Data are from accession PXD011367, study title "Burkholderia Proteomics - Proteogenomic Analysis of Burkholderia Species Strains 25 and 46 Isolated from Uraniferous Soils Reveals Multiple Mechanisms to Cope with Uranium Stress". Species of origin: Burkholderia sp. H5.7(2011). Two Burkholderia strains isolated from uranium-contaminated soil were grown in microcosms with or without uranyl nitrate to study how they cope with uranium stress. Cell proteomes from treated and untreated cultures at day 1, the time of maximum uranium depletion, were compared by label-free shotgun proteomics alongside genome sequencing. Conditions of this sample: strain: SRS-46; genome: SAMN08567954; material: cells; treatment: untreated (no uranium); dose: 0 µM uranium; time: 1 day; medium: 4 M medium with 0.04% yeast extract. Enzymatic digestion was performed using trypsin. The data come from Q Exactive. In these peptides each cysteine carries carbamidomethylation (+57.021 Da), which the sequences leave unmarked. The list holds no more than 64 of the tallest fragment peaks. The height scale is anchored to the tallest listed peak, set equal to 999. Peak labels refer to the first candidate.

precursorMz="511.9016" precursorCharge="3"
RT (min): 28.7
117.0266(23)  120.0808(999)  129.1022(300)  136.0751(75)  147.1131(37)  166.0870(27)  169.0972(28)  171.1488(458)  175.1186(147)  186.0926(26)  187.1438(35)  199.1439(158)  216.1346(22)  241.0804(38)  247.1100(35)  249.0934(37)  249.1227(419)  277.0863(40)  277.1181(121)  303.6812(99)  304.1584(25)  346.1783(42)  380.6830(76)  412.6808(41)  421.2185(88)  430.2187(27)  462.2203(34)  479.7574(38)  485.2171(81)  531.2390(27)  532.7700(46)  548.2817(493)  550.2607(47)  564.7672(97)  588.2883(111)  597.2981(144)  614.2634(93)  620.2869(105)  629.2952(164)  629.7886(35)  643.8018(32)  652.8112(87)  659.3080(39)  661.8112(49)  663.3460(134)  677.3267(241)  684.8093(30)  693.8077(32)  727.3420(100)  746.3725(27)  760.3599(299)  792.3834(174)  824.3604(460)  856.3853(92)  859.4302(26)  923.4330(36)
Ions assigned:
imm. F 120.0808
imm. Y 136.0751
y_1 175.1186
a_2 249.1227
b_2 277.1181
y_3-CH4SO 421.2185
y_3 485.2171
y_9-CH4SO 2+ 532.7700
y_4-CH4SO 550.2607
y_9 2+ 564.7672
y_4 614.2634
y_10-H2O 2+ 620.2869
y_10 2+ 629.2952
y_11-CH4SO 2+ 661.8112
y_5-CH4SO 663.3460
y_11-H2O 2+ 684.8093
y_11 2+ 693.8077
y_5 727.3420
y_6-CH4SO 792.3834
y_6 856.3853
Candidate: FEEGSKELEYM[+15.9949]R, probability 99%
PTMs: oxidation on M11
Formula: C66H100N16O24S
Matched intensity: 46%
Cleavages seen: 8 of 11
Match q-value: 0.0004
Stretches of unproven order: G4-K6, Y10-M11
Another precursor seems to contribute: VVM[+15.9949]EPFER, 2+, precursor 511.75. Ions: b_2 199.1439, y_2 304.1584, b_3 346.1783, y_4 548.2817, y_5 677.3267, y_6 824.3604, y_7 923.4330